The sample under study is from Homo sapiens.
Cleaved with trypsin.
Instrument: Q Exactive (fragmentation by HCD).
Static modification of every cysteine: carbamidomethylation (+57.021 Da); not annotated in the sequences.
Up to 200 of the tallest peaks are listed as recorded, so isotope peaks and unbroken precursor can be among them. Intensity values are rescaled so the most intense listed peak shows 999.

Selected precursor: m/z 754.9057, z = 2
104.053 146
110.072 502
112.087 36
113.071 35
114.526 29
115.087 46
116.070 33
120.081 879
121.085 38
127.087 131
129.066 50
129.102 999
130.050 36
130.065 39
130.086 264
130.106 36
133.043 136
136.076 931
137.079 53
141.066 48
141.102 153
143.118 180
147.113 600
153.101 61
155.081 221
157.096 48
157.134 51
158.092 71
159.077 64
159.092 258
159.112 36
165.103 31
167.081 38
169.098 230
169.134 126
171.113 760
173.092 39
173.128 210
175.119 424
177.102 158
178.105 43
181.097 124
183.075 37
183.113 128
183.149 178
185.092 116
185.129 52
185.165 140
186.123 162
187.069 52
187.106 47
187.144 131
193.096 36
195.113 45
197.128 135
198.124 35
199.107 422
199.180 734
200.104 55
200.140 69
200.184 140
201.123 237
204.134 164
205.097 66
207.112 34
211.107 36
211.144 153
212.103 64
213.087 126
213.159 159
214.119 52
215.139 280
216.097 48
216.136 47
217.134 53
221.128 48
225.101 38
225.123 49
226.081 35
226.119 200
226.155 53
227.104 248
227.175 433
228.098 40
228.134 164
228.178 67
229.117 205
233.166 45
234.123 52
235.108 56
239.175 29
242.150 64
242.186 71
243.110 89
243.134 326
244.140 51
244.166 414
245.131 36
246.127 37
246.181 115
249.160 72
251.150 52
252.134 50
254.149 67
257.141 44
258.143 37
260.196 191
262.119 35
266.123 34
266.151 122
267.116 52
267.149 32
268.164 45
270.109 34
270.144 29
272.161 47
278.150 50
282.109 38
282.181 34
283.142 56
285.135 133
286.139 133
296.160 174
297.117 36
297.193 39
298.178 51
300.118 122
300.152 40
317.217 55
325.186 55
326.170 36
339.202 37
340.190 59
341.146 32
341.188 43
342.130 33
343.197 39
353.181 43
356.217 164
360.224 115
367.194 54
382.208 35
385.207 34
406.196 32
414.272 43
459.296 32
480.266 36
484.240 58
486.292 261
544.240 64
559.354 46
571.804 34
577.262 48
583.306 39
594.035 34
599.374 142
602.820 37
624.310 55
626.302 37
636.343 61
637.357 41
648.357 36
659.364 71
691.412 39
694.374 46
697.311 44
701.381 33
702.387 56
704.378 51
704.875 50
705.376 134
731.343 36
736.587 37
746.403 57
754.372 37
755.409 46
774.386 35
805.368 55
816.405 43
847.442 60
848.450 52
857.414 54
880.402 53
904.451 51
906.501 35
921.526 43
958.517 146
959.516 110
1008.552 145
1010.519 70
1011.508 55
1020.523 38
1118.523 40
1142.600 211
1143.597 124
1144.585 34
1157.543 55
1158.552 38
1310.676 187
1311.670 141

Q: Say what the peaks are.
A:
ion	m/z
imm F	120.08
imm F 13C	121.09
y1-H2O	129.10
y1-NH3	130.09
y1	147.11
a2	171.11
b2-H2O	181.10
b2	199.11
y2-H2O	242.19
y2	260.20
PPA internal	266.15
a3	268.16
b3-H2O	278.15
b3	296.16
DLP internal	326.17
a4	339.20
PAPS internal	353.18
b4	367.19
y4	486.29
PSPFD internal	544.24
y10²⁺	571.80
y5	599.37
y13²⁺	704.38
y13²⁺ 13C	704.88
y8	958.52
y8 13C	959.52
y10	1142.60
y10 13C	1143.60

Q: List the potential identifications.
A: TPPAPSPFDLPELK
ID confidence: firm
Next best: none close

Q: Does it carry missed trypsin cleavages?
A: None.

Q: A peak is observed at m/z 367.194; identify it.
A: That peak, m/z 367.194, is b4: the first 4 residues (TPPA), charge 1+.

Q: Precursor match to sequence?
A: Theoretical m/z 754.9034; mass error +3.0 ppm.